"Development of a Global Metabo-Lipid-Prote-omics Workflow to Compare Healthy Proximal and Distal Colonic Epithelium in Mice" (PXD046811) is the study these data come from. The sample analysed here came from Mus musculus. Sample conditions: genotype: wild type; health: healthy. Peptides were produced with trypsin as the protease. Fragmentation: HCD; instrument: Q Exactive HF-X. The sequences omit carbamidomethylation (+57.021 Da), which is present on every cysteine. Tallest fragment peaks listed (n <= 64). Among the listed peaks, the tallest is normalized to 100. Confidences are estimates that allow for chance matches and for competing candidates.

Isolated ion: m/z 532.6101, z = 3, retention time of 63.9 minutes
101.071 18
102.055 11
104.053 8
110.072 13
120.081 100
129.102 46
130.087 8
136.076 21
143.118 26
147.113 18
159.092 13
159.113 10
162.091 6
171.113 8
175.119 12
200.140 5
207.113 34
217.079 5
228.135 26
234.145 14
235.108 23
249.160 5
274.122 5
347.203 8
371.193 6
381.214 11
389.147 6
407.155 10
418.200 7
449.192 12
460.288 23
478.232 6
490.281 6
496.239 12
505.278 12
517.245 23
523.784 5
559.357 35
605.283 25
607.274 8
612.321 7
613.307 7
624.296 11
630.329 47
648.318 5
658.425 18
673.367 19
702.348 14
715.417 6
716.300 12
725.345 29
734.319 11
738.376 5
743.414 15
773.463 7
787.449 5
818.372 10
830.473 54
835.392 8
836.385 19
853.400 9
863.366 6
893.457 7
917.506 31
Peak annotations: 147.11 -> y1 +K, 234.15 -> y2 +S, 381.21 -> y3 +F, 496.24 -> y4 +D, 624.30 -> y5 +Q, 725.35 -> y6 +T, 853.40 -> y7 +Q, 517.25 -> b4, 630.33 -> b5 +L, 743.41 -> b6 +L, 129.10 -> y1-H2O, 130.09 -> y1-NH3, 478.23 -> y4-H2O, 607.27 -> y5-NH3, 835.39 -> y7-H2O, 836.39 -> y7-NH3, 418.20 -> y7-H2O 2+, 612.32 -> b5-H2O, 613.31 -> b5-NH3, 715.42 -> a6, 371.19 -> internal QEL, 389.15 -> internal MQE, 101.07 -> imm. Q, 102.06 -> imm. E, 104.05 -> imm. M, 120.08 -> imm. F
Match: KMQELLQTQDFSK
P(correct): 0.99
Formula: C69H114N18O23S; Theoretical neutral mass: 1594.8025 Da; Precursor mass error: +3.7 ppm; Share of listed intensity explained: 46%; Backbone bonds with an ion: 9 of 12; Taxon: Mus musculus; Order not shown by the fragments: K1-E4
Likely co-fragmented peptide: FSGDVVLTAR [z=2] - 175.12 -> y1, 235.11 -> b2, 347.20 -> y3, 407.16 -> b4, 460.29 -> y4, 559.36 -> y5, 658.43 -> y6, 830.47 -> y8, 917.51 -> y9